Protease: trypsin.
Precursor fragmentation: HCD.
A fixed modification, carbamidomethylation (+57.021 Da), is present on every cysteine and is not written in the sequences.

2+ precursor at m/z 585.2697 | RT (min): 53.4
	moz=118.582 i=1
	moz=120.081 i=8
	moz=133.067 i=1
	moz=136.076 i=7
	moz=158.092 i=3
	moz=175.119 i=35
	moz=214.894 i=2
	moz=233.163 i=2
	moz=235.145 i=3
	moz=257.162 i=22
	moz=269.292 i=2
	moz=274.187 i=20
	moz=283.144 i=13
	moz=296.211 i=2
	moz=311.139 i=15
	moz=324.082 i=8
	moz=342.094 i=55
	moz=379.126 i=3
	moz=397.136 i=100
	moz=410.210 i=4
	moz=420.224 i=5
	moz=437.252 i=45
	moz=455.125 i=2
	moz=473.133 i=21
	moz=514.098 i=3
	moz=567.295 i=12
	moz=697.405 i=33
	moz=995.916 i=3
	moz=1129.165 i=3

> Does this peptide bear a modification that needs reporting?
The answer is yes: cyclisation to pyroglutamate on the N-terminus.

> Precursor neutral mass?
The m/z less the proton mass (1.00728), all multiplied by 2, is 1168.525 Da.

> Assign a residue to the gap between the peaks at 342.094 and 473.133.
The difference is 131.039, which corresponds to methionine (M), residue mass 131.040.

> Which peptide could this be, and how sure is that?
* (-17.03)-QDDMLFYVR | 0.99

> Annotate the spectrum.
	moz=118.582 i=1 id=?
	moz=120.081 i=8 id=F immonium
	moz=133.067 i=1 id=?
	moz=136.076 i=7 id=Y immonium
	moz=158.092 i=3 id=y1-NH3
	moz=175.119 i=35 id=y1
	moz=214.894 i=2 id=?
	moz=233.163 i=2 id=?
	moz=235.145 i=3 id=?
	moz=257.162 i=22 id=y2-NH3
	moz=269.292 i=2 id=?
	moz=274.187 i=20 id=y2
	moz=283.144 i=13 id=int. FY-CO
	moz=296.211 i=2 id=?
	moz=311.139 i=15 id=int. FY
	moz=324.082 i=8 id=b3-H2O
	moz=342.094 i=55 id=b3
	moz=379.126 i=3 id=?
	moz=397.136 i=100 id=?
	moz=410.210 i=4 id=int. FYV
	moz=420.224 i=5 id=y3-NH3
	moz=437.252 i=45 id=y3
	moz=455.125 i=2 id=b4-H2O
	moz=473.133 i=21 id=b4
	moz=514.098 i=3 id=?
	moz=567.295 i=12 id=y4-NH3
	moz=697.405 i=33 id=y5
	moz=995.916 i=3 id=?
	moz=1129.165 i=3 id=?

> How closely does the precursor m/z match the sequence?
Expected m/z 585.2684; deviation +2.2 ppm.